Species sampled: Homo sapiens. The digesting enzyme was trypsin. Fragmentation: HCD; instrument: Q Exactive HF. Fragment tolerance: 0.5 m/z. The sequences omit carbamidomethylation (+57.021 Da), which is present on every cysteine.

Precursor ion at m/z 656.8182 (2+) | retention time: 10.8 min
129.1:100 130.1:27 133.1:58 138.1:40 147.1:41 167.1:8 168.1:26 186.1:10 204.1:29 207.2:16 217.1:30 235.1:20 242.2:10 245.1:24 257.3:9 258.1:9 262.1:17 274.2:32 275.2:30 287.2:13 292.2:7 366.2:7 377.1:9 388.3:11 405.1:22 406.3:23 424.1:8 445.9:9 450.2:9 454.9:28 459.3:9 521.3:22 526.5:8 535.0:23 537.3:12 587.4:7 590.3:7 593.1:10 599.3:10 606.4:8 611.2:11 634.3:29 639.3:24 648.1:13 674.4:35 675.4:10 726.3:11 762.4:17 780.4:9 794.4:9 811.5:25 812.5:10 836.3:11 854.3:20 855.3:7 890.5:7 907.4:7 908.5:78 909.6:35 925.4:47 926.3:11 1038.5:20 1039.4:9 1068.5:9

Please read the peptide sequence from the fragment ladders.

Precursor: m/z 656.8182; charge: 2+; neutral mass: 1311.622 Da.

y ladder, read from the C-terminal end, beginning with water plus a proton (19.018):
y1 147.1: +128.1 = K/Q
y3 388.3: +241.2 = a gap consistent with K/Q + L/I
y4 459.3: +71.0 = A
y5 587.4: +128.1 = K/Q
y6 674.4: +87.0 = S
y7 811.5: +137.1 = H
y8 908.5: +97.0 = P
y9 1068.5: +160.0 = C(+57.02)
Difference between MH+ and the last y ion: 244.1 = a gap consistent with D + E, or F + P, or L/I + M, or M(+15.99) + P

The b ions, taken from the N-terminus, build up from a proton (1.007):
b2 245.1: +244.1 = a gap consistent with D + E, or F + P, or L/I + M, or M(+15.99) + P
b3 405.1: +160.0 = C(+57.02)
b5 639.3: +234.2 = a gap consistent with A + Y, or F + S, or H + P, or M(+15.99) + S
b6 726.3: +87.0 = S
b7 854.3: +128.0 = K/Q
b8 925.4: +71.1 = A
b9 1038.5: +113.1 = L/I
Delta mass, final b ion to full peptide (MH+ minus water): 256.1 = maybe K/Q + K/Q

Given the precursor mass, the b ion at 1038.5 and the y ion at 147.1 break bonds that are 128.0 apart: K/Q

From these steps alone: <gap 244.1>CPHS(K/Q)AL(K/Q)(K/Q). Leu and Ile weigh the same, so both are written L.

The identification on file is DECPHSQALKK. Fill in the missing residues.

244.1 Da is DE, whose residues add up to 244.070.
Peptide mass: 1311.624 Da (calculated).

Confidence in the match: near certain, 99%
Peak annotations: 129.1 = y1-H2O, 147.1 = y1, 217.1 = a2, 245.1 = b2, 257.3 = y2-H2O, 377.1 = a3, 388.3 = y3, 405.1 = b3, 406.3 = y7++, 454.9 = y8++, 459.3 = y4, 535.0 = y9++, 587.4 = y5, 590.3 = y10-H2O++, 599.3 = y10++, 611.2 = a5, 639.3 = b5, 648.1 = parent-H2O++, 674.4 = y6, 675.4 = y6 M+1, 726.3 = b6, 811.5 = y7, 812.5 = y7 M+1, 836.3 = b7-H2O, 854.3 = b7, 855.3 = b7 M+1, 890.5 = y8-H2O, 907.4 = b8-H2O, 908.5 = y8, 909.6 = y8 M+1, 925.4 = b8, 926.3 = b8 M+1, 1038.5 = b9, 1039.4 = b9 M+1, 1068.5 = y9